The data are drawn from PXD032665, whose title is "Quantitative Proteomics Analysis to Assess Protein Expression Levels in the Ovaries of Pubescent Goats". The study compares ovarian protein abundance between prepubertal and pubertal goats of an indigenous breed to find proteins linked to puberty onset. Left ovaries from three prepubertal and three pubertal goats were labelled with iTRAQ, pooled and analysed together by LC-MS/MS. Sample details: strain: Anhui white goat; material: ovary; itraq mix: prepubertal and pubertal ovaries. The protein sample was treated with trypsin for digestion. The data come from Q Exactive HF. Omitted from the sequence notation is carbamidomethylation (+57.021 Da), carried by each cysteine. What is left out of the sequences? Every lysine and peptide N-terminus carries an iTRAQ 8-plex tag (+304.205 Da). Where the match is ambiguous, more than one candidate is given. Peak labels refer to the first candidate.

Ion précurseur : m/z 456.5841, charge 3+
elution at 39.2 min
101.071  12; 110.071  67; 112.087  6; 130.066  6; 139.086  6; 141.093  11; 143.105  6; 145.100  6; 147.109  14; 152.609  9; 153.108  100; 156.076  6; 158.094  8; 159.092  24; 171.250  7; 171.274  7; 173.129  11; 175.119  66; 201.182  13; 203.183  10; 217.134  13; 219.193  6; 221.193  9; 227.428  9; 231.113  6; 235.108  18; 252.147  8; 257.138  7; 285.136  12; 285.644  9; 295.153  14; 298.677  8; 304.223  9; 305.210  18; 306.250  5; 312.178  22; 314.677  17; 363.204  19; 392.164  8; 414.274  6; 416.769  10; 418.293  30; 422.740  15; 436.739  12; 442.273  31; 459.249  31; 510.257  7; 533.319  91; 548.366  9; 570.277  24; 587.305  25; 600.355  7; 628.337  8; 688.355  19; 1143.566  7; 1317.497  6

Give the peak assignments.
mz,ion
175.119,y1
312.178,y2
459.249,y3
587.305,y4
688.355,y5
418.293,b1
533.319,b2
158.094,y1-NH3
295.153,y2-NH3
570.277,y4-NH3
285.644,y4-NH3 2+
257.138,internal-FH-CO
285.136,internal-FH
101.071,imm. Q
110.071,imm. H
112.087,imm. R-NH3
305.210,whole tag

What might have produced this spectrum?
LDFTQFHR (0.99)

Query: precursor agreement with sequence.
Since the calculated m/z is 456.5840, the error works out to +0.3 ppm.